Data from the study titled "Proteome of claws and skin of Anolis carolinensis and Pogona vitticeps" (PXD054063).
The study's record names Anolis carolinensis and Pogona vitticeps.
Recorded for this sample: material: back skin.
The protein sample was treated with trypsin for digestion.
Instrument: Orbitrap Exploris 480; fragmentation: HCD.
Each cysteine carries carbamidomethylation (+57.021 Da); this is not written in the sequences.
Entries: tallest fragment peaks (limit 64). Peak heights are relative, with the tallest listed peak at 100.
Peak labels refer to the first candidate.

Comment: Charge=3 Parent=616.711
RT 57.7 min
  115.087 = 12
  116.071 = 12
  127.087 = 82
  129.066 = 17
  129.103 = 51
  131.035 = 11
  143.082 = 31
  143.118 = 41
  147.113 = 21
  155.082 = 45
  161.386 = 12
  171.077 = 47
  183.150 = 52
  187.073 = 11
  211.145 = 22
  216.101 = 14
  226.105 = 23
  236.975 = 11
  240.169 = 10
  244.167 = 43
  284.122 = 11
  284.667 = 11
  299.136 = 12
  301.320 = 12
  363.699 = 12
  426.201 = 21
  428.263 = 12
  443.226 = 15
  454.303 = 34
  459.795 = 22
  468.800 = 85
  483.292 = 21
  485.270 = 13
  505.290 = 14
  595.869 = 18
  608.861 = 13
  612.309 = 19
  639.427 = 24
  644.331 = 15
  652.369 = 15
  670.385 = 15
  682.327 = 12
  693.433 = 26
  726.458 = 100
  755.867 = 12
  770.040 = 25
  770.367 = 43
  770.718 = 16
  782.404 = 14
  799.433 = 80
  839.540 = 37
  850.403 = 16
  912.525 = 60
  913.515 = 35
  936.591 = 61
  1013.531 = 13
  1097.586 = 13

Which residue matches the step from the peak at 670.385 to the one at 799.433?
The match is glutamate (E): gap 129.048, residue mass 129.043.

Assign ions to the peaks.
147.113 is y1 | 244.167 is y2 | 454.303 is y4 | 639.427 is y6 | 726.458 is y7 | 839.540 is y8 | 936.591 is y9 | 468.800 is y9^2 | 129.066 is b2 | 216.101 is b3 | 443.226 is b5 | 670.385 is b7 | 799.433 is b8 | 912.525 is b9 | 505.290 is b10^2 | 129.103 is y1-H2O | 459.795 is y9-H2O^2 | 426.201 is b5-NH3 | 782.404 is b8-NH3 | 183.150 is internal IP-CO | 211.145 is internal IP | 483.292 is internal PLSGK

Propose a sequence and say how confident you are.
AGSNLKVEIPLSGKPLPK - 90%